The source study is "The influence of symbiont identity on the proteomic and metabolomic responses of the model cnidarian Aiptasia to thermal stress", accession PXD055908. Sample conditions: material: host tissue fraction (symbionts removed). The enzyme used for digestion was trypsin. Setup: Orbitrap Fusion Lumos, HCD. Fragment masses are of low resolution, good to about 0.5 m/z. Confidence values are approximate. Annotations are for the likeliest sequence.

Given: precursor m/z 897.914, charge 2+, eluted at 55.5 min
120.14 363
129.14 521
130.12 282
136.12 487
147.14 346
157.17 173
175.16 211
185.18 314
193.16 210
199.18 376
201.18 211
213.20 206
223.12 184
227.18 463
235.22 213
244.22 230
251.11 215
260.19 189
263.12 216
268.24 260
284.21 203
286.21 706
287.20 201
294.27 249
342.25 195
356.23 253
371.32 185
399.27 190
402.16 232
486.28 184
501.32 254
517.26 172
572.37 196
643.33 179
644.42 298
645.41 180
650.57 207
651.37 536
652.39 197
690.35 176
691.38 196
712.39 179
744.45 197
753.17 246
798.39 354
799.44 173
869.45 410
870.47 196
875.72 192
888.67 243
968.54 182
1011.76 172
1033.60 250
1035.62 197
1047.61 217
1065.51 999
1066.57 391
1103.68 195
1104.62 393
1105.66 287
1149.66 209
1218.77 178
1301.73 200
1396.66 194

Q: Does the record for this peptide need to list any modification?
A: Yes, specifically carbamidomethylation on C13.

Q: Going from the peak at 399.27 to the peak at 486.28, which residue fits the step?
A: The gap comes to 87.01. The residue that fits is serine (S), residue mass 87.03.

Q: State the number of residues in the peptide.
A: 17 residues in total.

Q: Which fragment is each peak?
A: [(120.14, "immonium F"), (129.14, "y1-H2O"), (147.14, "y1"), (201.18, "y2-NH3"), (268.24, "b3-H2O"), (286.21, "b3"), (371.32, "a4"), (399.27, "b4"), (486.28, "b5"), (651.37, "y6"), (652.39, "y6 13C"), (712.39, "b7-H2O"), (798.39, "y7"), (799.44, "y7 13C"), (869.45, "y8"), (870.47, "y8 13C"), (968.54, "y9"), (1065.51, "y10"), (1066.57, "y10 13C"), (1396.66, "y13")]

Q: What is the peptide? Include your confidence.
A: GDLLSDEPVAFGC(cam)TDAK
Certainty: very high
Alternatives: n/a

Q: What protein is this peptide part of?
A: Phospholipase B-like (A0A913XGP7), residues 472 to 488.

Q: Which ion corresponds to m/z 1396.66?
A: The identity of the m/z 1396.66 peak is y13: the last 13 residues (SDEPVAFGCTDAK), charge 1+.